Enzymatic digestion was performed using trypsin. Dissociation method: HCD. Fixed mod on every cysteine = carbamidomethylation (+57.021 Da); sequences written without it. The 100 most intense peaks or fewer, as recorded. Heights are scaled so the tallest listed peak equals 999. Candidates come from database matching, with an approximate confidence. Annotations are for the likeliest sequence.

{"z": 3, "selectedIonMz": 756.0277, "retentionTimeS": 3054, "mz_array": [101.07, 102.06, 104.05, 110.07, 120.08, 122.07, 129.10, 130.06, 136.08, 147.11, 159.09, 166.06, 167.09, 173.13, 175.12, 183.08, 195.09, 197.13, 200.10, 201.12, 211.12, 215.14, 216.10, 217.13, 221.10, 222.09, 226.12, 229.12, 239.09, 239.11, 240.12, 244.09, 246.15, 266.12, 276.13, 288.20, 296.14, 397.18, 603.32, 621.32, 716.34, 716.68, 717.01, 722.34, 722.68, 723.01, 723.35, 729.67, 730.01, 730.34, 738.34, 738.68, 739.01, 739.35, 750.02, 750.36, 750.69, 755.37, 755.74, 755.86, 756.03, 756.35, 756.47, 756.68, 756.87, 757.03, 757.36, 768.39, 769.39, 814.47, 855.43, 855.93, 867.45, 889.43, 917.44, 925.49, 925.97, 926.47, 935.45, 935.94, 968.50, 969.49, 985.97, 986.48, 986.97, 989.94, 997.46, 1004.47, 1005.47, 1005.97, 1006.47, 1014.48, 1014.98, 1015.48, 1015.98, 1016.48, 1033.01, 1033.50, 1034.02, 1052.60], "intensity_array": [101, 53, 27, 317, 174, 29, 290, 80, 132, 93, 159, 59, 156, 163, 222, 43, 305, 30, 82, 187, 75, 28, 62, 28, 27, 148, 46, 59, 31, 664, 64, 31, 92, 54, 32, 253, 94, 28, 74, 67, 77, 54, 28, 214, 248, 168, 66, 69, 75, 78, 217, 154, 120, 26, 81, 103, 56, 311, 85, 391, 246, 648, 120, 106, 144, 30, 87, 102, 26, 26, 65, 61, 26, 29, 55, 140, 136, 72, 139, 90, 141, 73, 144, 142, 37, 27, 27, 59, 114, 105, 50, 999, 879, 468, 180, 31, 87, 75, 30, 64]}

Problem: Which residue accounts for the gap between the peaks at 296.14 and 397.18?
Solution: A difference of 101.04 is observed; it matches threonine (T), residue mass 101.05.

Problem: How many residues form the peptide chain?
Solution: Length: 19 residues.

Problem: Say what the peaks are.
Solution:
y1 +R	175.12
y2 +L	288.20
y7	814.47
y14²⁺	855.43
y15²⁺ +C	935.45
y16²⁺ +T	985.97
y17²⁺ +G	1014.48
y18³⁺ +H	722.34
b2 +TH	239.11
b3 +G	296.14
b4 +T	397.18
b17²⁺	989.94
y17-H2O²⁺	1005.47
b2-H2O	221.10
a2	211.12
parent-H2O³⁺	750.02
parent³⁺	756.03
internal-HG-CO	167.09
internal-HG	195.09
internal-EN-CO	216.10
internal-EN	244.09
Q immonium	101.07
E immonium	102.06
H immonium	110.07
F immonium	120.08
Y immonium	136.08
b2+i	240.12
y18³⁺+i	722.68
y18³⁺+2i	723.01
y18³⁺+3i	723.35
y14²⁺+i	855.93
y16²⁺+i	986.48
y16²⁺+2i	986.97
y17-H2O²⁺+i	1005.97
y17-H2O²⁺+2i	1006.47
y17²⁺+i	1014.98
y17²⁺+2i	1015.48
y17²⁺+3i	1015.98

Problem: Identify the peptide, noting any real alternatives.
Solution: THGTCAENFYRDQVLGELR [firm, 99%]